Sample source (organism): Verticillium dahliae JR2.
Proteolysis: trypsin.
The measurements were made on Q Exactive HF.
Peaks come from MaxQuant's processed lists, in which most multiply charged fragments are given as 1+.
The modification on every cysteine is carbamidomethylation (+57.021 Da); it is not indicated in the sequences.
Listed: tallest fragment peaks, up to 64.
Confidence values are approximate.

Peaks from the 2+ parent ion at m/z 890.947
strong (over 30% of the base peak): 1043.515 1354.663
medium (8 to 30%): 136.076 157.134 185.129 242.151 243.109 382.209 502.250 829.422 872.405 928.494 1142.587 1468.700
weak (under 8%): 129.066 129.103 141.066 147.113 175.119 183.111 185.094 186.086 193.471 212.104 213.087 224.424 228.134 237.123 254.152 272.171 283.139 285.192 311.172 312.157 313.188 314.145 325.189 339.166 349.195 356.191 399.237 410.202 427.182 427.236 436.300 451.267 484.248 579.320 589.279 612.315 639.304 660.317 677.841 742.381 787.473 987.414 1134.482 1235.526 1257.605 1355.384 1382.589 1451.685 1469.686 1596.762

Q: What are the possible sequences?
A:
* ALGANPDVDVSYQYLR: 0.99

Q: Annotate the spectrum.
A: 175.119: y1, 451.267: y3, 579.320: y4, 742.381: y5, 829.422: y6, 928.494: y7, 1043.515: y8, 1142.587: y9, 1257.605: y10, 1354.663: y11, 677.841: y11^2, 1468.700: y12, 1596.762: y14, 185.129: b2, 242.151: b3, 313.188: b4, 427.236: b5, 639.304: b7, 1451.685: y12-NH3, 410.202: b5-NH3, 157.134: a2, 285.192: a4, 399.237: a5, 129.066: internal GA, 185.094: internal PD-CO, 186.086: internal AN, 212.104: internal NP, 213.087: internal PD, 243.109: internal GAN, 283.139: internal ANP, 312.157: internal PDV, 356.191: internal LGAN, 427.182: internal PDVD, 136.076: Imm-Y